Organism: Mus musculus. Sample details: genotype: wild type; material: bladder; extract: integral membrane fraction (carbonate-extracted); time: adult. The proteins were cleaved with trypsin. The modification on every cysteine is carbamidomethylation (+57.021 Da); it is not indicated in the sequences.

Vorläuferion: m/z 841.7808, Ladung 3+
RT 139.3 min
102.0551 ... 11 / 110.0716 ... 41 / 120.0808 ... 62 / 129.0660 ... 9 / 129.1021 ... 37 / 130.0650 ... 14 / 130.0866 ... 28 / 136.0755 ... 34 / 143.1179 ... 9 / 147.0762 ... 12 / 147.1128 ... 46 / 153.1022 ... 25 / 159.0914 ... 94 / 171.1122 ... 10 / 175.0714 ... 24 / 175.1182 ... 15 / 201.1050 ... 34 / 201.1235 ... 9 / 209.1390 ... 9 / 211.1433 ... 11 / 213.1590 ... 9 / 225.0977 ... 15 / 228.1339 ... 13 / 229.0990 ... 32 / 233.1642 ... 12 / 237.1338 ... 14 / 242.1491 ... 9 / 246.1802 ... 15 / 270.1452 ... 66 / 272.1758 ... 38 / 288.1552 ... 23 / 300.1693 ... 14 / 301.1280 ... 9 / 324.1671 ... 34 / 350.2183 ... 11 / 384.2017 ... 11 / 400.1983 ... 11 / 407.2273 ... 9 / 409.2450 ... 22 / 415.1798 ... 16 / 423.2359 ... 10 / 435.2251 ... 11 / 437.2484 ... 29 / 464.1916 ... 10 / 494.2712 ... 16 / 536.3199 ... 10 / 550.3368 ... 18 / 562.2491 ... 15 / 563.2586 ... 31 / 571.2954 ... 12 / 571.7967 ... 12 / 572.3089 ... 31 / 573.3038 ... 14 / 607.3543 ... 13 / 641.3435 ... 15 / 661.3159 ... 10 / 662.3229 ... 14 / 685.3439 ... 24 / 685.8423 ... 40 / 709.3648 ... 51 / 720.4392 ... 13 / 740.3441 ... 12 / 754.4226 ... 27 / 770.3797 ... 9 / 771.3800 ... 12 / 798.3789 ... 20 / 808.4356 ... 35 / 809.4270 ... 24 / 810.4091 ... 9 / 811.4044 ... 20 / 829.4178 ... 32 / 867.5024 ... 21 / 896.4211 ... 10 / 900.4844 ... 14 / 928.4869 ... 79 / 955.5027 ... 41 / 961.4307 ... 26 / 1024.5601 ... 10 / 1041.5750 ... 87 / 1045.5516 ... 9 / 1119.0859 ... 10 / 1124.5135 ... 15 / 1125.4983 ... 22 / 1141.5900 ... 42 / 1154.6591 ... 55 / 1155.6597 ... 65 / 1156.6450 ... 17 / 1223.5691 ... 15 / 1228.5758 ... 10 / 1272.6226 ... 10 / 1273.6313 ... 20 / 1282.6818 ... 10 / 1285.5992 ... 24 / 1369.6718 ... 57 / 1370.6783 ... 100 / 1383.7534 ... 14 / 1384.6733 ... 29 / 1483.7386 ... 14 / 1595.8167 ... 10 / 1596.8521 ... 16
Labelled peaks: 147.1128 y1 +K, 246.1802 y2 +V, 409.2450 y3 +Y, 572.3089 y4 +Y, 709.3648 y5 +H, 808.4356 y6 +V, 955.5027 y7 +F, 1141.5900 y8 +W, 571.2954 y8²⁺, 1272.6226 y9 +M, 1369.6718 y10 +P, 685.3439 y10²⁺, 175.0714 b2 +SS, 288.1552 b3 +L, 435.2251 b4 +F, 829.4178 b8, 928.4869 b9 +V, 1041.5750 b10 +L, 1154.6591 b11 +I, 129.1021 y1-H2O, 130.0866 y1-NH3, 270.1452 b3-H2O, 811.4044 b8-H2O, 147.0762 a2, 407.2273 a4, 143.1179 int(AV-CO), 171.1122 int(AV), 201.1050 int(PM-CO), 201.1235 int(SL), 209.1390 int(HV-CO), 211.1433 int(IP), 213.1590 int(VL), 225.0977 int(SH), 229.0990 int(PM), 237.1338 int(HV), 301.1280 int(HY), 324.1671 int(VSH), 350.2183 int(HVL), 384.2017 int(FVH), 400.1983 int(VHY), 415.1798 int(PMW), 423.2359 int(VSHV), 437.2484 int(SHVL), 464.1916 int(HYY), 562.2491 int(PMWF), 563.2586 int(VHYY), 661.3159 int(PMWFV), 798.3789 int(PMWFVH), 110.0716 imm H, 120.0808 imm F, 136.0755 imm Y, 159.0914 imm W, 571.7967 y8²⁺ 13C, 685.8423 y10²⁺ 13C, 1155.6597 b11 13C
ID: SSLFAVSHVLIPMWFVHYYVK - 0.99
Chemical formula: C125H179N27O27S; Precursor mass error: +0.8 ppm; Matched intensity: 67%; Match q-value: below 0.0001; Protein match: NADH dehydrogenase [ubiquinone] 1 beta subcomplex subunit 6 (Ndufb6, Q3UIU2); Residues: 67-87